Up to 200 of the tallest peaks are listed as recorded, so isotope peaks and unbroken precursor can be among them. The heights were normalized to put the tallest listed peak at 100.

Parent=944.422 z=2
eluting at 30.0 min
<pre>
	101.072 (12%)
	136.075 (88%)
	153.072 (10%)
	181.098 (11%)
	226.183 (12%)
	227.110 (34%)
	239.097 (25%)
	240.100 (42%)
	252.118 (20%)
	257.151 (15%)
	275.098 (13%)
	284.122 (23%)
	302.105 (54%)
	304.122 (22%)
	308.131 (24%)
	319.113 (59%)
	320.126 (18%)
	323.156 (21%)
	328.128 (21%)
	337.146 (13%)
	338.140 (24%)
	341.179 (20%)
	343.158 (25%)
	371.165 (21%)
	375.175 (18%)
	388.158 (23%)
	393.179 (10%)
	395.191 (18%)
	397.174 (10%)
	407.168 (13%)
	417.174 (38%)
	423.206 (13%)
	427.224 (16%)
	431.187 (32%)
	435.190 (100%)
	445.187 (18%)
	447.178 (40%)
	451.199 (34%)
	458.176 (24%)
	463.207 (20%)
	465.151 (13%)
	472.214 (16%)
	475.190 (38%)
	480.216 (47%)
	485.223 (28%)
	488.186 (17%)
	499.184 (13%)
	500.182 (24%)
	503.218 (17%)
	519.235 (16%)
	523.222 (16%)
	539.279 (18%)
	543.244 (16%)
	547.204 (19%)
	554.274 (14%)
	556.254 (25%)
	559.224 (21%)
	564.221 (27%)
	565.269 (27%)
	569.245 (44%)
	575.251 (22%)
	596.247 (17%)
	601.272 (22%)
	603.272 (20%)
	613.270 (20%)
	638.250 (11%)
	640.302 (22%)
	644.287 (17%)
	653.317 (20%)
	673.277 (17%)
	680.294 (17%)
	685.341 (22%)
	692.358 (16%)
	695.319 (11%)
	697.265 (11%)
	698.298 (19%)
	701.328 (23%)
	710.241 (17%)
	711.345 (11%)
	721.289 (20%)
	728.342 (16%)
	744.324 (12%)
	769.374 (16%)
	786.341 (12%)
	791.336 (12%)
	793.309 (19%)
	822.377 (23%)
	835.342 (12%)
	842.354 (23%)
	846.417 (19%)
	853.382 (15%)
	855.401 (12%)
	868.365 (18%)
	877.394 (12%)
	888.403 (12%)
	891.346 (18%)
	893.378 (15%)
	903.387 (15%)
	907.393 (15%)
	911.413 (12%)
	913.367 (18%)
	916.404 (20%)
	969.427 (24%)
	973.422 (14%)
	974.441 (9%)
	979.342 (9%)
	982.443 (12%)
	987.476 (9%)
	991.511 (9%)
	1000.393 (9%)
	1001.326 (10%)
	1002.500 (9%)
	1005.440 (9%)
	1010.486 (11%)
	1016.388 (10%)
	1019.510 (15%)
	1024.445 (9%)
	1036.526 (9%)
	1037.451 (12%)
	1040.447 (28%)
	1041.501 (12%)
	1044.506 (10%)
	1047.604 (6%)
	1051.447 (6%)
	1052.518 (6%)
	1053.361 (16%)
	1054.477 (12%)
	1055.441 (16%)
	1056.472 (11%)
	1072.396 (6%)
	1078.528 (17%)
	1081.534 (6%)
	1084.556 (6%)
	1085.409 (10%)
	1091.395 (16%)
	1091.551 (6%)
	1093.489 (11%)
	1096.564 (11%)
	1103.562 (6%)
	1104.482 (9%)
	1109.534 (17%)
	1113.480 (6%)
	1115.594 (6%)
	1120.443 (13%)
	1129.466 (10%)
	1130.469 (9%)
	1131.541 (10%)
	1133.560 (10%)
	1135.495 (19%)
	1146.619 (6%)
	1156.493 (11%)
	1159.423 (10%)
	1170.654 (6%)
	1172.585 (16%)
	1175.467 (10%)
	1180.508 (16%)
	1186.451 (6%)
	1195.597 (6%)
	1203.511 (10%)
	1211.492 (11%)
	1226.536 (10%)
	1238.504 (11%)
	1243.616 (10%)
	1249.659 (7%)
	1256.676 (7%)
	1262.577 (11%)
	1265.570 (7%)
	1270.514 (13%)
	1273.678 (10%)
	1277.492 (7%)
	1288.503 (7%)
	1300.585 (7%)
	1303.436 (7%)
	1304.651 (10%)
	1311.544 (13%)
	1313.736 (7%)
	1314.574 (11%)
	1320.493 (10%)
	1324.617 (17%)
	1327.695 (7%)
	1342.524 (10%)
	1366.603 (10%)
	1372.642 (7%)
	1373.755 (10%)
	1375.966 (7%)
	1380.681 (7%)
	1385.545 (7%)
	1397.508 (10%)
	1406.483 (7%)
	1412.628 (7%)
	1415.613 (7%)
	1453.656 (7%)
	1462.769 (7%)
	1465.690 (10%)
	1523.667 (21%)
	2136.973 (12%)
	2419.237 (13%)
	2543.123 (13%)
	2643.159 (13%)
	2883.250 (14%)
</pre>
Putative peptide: EPAAEAEAEAAAAAAEPGFD (fairly confident, 90%)
Modifications: none; Share of listed intensity explained: 14%; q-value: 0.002; Stretches of unproven order: E1-P2, A3-A6, A8-A10, G18-D20
Labelled peaks:
b(2)+: 227.110
y(3)-H2O+: 320.126
y(3)+: 338.140
y(4)-H2O+: 417.174
y(4)+: 435.190
b(5)-H2O+: 480.216
y(5)+: 564.221
b(6)+: 569.245
b(7)-H2O+: 680.294
b(7)+: 698.298
b(10)+: 969.427
b(11)+: 1040.447
b(12)-H2O+: 1093.489
b(15)+: 1324.617
y(15)-H2O+: 1372.642
b(16)+: 1453.656

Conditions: The sample originates from Homo sapiens. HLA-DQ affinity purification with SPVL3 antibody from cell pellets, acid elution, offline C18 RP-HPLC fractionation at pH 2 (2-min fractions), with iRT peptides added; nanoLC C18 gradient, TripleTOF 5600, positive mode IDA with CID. Enzyme field: none; sample not digested. The spectra were recorded on TripleTOF 5600.